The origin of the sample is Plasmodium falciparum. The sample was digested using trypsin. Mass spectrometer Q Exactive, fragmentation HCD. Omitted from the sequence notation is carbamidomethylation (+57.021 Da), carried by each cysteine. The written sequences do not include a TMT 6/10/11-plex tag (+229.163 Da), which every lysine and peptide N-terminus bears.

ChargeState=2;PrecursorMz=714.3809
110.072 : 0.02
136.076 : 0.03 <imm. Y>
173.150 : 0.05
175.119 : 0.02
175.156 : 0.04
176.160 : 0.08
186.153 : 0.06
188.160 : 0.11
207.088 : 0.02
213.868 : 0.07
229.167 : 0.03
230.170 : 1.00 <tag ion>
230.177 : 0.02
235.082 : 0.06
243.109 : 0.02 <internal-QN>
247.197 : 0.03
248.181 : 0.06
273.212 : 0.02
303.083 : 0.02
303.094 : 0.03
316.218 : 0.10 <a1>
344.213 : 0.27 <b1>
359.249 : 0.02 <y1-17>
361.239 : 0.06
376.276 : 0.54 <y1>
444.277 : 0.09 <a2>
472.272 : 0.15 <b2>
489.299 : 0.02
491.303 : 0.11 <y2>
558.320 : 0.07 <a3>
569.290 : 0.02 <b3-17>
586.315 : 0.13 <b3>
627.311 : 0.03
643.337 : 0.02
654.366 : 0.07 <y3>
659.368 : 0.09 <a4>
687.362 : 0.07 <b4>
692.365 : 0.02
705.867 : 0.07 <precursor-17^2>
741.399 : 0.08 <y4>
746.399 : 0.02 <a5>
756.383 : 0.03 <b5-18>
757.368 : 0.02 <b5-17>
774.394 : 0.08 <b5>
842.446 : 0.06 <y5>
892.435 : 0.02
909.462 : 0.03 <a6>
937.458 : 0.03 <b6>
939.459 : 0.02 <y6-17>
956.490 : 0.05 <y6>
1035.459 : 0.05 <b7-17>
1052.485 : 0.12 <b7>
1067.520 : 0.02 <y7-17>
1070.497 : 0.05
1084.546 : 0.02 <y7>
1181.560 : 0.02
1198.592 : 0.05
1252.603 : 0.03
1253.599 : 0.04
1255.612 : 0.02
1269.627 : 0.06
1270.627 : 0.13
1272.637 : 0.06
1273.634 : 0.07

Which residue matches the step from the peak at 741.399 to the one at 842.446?
Here the gap is 101.047, a match for threonine (T) with its residue mass of 101.048.

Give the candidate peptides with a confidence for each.
1. NQNTSYDK - 0.99